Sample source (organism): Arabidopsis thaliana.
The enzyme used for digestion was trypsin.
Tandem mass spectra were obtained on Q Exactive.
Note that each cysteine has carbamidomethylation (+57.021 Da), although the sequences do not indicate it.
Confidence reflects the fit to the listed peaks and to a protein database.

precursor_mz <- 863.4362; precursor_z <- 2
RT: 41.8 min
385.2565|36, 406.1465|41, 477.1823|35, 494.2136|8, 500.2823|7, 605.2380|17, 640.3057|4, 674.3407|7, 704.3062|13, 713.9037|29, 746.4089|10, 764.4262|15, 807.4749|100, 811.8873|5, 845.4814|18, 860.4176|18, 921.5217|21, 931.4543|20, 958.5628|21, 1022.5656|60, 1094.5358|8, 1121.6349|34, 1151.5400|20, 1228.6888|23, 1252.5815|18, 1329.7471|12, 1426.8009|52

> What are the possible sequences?
(pyro)-QM(ox)FAQVTNPPIDPIR
How sure: 0.99

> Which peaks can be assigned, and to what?
385.2565 = y3, 500.2823 = y4, 807.4749 = y7, 921.5217 = y8, 1022.5656 = y9, 1121.6349 = y10, 406.1465 = b3, 477.1823 = b4, 605.2380 = b5, 704.3062 = b6

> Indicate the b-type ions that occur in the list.
b3, b4, b5 and b6.

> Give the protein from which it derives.
Glutamate synthase 1 [NADH], chloroplastic (GLT1, Q9LV03), residues 644 to 658; it is shared, with other genes numbering 3.

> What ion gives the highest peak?
m/z 807.4749, ion y7, the last 7 residues (PPIDPIR), charge 1+.